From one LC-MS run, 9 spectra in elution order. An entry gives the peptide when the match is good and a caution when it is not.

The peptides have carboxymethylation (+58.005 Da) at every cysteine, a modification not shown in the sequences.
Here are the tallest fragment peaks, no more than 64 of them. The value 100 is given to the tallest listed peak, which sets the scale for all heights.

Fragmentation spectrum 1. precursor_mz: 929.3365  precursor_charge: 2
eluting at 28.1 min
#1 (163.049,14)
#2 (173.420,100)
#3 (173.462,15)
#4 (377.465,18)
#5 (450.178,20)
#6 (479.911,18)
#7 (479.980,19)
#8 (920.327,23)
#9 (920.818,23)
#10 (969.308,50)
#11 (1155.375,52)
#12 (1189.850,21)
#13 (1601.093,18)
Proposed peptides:
1. NTDEDKWGDACDNCR (prob. 60%)
Assigned peaks:
* 1155.375 = y9+
* 969.308 = y8+
* 920.818 = precursor-NH3++
* 920.327 = precursor-H2O++
* 450.178 = y3+

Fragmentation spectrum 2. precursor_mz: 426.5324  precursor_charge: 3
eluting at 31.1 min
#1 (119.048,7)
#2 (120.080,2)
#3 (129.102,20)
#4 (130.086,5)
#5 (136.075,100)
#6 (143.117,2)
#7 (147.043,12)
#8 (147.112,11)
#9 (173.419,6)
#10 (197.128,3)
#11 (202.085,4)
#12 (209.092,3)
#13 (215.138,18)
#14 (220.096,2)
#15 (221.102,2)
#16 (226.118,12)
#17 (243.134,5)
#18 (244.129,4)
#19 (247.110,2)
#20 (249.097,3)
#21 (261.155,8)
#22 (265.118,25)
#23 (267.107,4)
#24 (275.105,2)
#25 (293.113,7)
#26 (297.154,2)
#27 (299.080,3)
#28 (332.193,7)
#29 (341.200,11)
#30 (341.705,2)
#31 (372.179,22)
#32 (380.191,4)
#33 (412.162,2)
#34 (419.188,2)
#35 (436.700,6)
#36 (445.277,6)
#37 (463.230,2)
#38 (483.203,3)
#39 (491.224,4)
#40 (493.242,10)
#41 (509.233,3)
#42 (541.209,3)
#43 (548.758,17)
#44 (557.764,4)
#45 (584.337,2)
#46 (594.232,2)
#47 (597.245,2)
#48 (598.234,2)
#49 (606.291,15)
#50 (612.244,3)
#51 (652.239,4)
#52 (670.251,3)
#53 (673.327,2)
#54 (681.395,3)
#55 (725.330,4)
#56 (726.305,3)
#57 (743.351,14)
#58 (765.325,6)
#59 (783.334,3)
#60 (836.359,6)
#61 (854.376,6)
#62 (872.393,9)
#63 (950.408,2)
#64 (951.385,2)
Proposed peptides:
1. YEIEHCLANK (prob. 99%)
Assigned peaks:
* 136.075 = Imm-Y
* 265.118 = a2+
* 372.179 = y6++
* 129.102 = y1-H2O+
* 215.138 = int EI-CO
* 548.758 = y9-H2O++
* 606.291 = y5+
* 743.351 = y6+
* 147.112 = y1+
* 493.242 = y8++
* 872.393 = y7+
* 261.155 = y2+
* 293.113 = b2+
* 332.193 = y3+
* 445.277 = y4+
* 436.700 = y7++
* 854.376 = y7-H2O+
* 130.086 = y1-NH3+
* 243.134 = int EI
* 557.764 = y9++
* 267.107 = int EH
* 244.129 = y2-NH3+
* 380.191 = int IEH
* 299.080 = int HC
* 249.097 = int EH-H2O
* 541.209 = int IEHC
* 483.203 = int HCLA
* 509.233 = int EIEH
* 412.162 = int HCL
* 275.105 = b2-H2O+

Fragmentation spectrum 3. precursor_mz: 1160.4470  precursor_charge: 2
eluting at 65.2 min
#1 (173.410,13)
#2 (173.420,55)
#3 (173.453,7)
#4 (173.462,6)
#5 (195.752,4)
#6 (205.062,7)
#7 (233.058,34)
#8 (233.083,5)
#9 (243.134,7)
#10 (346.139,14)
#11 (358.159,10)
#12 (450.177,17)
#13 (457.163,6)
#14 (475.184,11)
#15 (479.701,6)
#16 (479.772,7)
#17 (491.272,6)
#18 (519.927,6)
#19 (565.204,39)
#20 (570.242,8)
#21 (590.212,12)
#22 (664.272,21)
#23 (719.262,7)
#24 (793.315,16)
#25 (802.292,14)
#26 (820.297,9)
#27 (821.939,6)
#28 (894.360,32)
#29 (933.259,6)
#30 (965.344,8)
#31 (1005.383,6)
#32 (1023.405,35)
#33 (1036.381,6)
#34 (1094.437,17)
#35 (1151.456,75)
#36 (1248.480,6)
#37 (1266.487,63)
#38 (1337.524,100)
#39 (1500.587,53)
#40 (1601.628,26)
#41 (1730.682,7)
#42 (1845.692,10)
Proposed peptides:
1. CALEDETYADGAETEVDCNR (prob. 99%)
Assigned peaks:
* 1337.524 = y12+
* 1151.456 = y10+
* 1266.487 = y11+
* 1500.587 = y13+
* 565.204 = y4+
* 1023.405 = y8+
* 233.058 = b2+
* 894.360 = y7+
* 1601.628 = y14+
* 664.272 = y5+
* 1094.437 = y9+
* 450.177 = y3+
* 793.315 = y6+
* 802.292 = b7-H2O+
* 346.139 = b3+
* 590.212 = b5+
* 475.184 = b4+
* 1845.692 = y16+
* 358.159 = int LED
* 820.297 = b7+
* 965.344 = b8-H2O+
* 719.262 = b6+
* 205.062 = a2+
* 1730.682 = y15+
* 243.134 = int LE
* 1005.383 = y8-H2O+
* 1036.381 = b9-H2O+
* 1248.480 = y11-H2O+

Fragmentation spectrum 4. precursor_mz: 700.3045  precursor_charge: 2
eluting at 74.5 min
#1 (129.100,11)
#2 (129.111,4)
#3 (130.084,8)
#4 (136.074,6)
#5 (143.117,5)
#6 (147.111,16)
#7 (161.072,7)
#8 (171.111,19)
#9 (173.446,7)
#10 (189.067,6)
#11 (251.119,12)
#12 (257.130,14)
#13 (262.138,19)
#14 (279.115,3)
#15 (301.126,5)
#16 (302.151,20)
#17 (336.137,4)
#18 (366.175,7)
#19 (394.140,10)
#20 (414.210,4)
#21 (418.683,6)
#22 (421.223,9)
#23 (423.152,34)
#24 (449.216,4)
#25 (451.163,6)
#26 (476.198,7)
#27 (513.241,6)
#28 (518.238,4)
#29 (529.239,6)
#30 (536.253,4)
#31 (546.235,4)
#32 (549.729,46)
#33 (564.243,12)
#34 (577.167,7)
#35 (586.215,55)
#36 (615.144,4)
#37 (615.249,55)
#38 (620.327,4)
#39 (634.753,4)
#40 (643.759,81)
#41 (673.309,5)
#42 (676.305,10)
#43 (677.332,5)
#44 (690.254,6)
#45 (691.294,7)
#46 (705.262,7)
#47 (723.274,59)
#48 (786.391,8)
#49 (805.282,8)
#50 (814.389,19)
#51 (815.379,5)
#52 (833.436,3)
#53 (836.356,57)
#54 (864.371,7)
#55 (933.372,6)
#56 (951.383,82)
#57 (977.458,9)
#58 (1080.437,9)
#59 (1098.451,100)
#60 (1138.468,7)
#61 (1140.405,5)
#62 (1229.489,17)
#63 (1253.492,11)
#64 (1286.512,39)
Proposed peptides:
1. LGMFDLHYCDK (prob. 99%)
Assigned peaks:
* 1098.451 = y8+
* 951.383 = y7+
* 643.759 = y10++
* 723.274 = y5+
* 836.356 = y6+
* 586.215 = y4+
* 615.249 = y9++
* 549.729 = y8++
* 1286.512 = y10+
* 423.152 = y3+
* 302.151 = b3+
* 814.389 = b7+
* 262.138 = y2+
* 171.111 = b2+
* 1229.489 = y9+
* 147.111 = y1+
* 564.243 = b5+
* 251.119 = int MF-CO
* 1253.492 = b10+
* 129.100 = y1-H2O+
* 394.140 = int MFD
* 421.223 = a4+
* 977.458 = b8+
* 1080.437 = y8-H2O+
* 786.391 = a7+
* 130.084 = y1-NH3+
* 691.294 = precursor-H2O++
* 705.262 = y5-H2O+
* 577.167 = int HYCD
* 476.198 = y7++
* 366.175 = int DLH
* 161.072 = int GM-CO
* 1138.468 = b9+
* 513.241 = int FDLH
* 451.163 = int GMFD
* 529.239 = int DLHY
* 418.683 = y6++
* 933.372 = y7-H2O+
* 136.074 = Imm-Y
* 189.067 = int GM
* 677.332 = b6+
* 143.117 = a2+
* 301.126 = int HY
* 634.753 = y10-H2O++
* 546.235 = b5-H2O+
* 336.137 = int GMF
* 449.216 = b4+
* 536.253 = a5+
* 414.210 = int LHY
* 279.115 = int MF

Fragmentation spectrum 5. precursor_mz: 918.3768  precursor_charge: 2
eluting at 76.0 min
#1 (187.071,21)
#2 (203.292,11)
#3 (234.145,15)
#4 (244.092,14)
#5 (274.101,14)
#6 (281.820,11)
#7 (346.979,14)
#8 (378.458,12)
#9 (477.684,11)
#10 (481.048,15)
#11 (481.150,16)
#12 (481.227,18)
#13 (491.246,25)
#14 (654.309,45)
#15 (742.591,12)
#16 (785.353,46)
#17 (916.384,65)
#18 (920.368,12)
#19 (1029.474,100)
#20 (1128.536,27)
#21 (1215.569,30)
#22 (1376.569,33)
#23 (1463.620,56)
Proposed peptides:
1. ADGESCSVLMMYQESK (prob. 99%)
Assigned peaks:
* 1029.474 = y8+
* 916.384 = y7+
* 1463.620 = y12+
* 785.353 = y6+
* 654.309 = y5+
* 1376.569 = y11+
* 1215.569 = y10+
* 1128.536 = y9+
* 491.246 = y4+
* 187.071 = b2+
* 234.145 = y2+
* 244.092 = b3+
* 274.101 = int GES
* 920.368 = b9+

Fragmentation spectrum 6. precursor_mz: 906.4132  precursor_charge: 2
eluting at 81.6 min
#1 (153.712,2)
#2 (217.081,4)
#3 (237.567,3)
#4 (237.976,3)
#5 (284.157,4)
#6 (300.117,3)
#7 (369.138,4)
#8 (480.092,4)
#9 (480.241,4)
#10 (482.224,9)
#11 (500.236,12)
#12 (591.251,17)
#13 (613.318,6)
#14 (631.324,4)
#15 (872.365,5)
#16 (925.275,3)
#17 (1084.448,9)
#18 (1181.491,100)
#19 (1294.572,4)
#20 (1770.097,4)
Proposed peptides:
1. ISETSLPPDMYECLR (prob. 90%)
Assigned peaks:
* 1181.491 = y9+
* 591.251 = y9++
* 500.236 = b5-H2O+
* 1084.448 = y8+
* 613.318 = b6-H2O+
* 872.365 = y6+
* 631.324 = b6+
* 1294.572 = y10+
* 217.081 = int SE

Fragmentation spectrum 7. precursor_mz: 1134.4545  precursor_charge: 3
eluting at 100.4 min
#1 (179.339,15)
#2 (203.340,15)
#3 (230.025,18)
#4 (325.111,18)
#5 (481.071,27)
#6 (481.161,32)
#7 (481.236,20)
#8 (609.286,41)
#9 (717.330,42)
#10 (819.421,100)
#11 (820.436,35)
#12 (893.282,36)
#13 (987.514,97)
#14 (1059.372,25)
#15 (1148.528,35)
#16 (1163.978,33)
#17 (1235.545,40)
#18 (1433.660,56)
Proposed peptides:
1. VCELDENNTPMCVCQDPTSCPAPIGEFEK (prob. 60%)
Assigned peaks:
* 819.421 = y7+
* 987.514 = y9+
* 1433.660 = y13+
* 717.330 = y13++
* 609.286 = y5+
* 1235.545 = y11+
* 1148.528 = y10+

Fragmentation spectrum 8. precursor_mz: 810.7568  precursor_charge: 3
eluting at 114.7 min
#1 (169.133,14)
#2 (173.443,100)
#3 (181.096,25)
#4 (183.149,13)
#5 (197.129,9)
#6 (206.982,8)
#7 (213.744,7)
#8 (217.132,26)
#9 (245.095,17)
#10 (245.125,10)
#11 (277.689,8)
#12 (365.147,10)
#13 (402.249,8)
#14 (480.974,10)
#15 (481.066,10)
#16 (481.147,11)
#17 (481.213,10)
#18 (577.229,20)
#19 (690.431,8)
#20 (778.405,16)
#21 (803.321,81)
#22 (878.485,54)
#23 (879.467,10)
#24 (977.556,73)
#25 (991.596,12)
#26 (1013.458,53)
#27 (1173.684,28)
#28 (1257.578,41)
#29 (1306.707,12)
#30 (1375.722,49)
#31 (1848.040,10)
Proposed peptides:
1. AVVHGILMGVPVPFPIPEPDGCK (prob. 90%)
Assigned peaks:
* 803.321 = y7+
* 977.556 = b10+
* 878.485 = b9+
* 1013.458 = y9+
* 1257.578 = y11+
* 1173.684 = b12+
* 577.229 = y5+
* 169.133 = int VP-CO
* 365.147 = y3+
* 197.129 = int VP
* 690.431 = b7+

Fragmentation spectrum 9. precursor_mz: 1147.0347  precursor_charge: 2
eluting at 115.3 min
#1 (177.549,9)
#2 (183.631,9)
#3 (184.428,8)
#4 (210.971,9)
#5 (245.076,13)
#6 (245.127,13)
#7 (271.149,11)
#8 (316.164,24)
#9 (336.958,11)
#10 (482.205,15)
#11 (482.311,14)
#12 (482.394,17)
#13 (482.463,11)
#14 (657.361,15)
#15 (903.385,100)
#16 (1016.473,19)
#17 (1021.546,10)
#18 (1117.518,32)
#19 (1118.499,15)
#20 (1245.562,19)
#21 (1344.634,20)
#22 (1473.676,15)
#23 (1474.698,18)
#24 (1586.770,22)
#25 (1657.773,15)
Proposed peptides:
1. DEFPFALEVQTLPQTCDGPK (prob. 90%)
Assigned peaks:
* 903.385 = y8+
* 1117.518 = y10+
* 316.164 = int PFA
* 1586.770 = y14+
* 1344.634 = y12+
* 1245.562 = y11+
* 1016.473 = y9+
* 1473.676 = y13+
* 657.361 = int PFALEV
* 245.076 = b2+
* 245.127 = int FP

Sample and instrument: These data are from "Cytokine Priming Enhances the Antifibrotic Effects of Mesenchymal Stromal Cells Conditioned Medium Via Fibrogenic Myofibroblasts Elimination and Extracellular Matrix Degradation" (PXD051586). The sample derives from Homo sapiens. Sample conditions: strain: adipose-derived mesenchymal stromal cells; material: conditioned medium; treatment: none (resting); extract: proteins retained on 3 kDa filter. Protease for the digest: trypsin. The instrument was Orbitrap Fusion.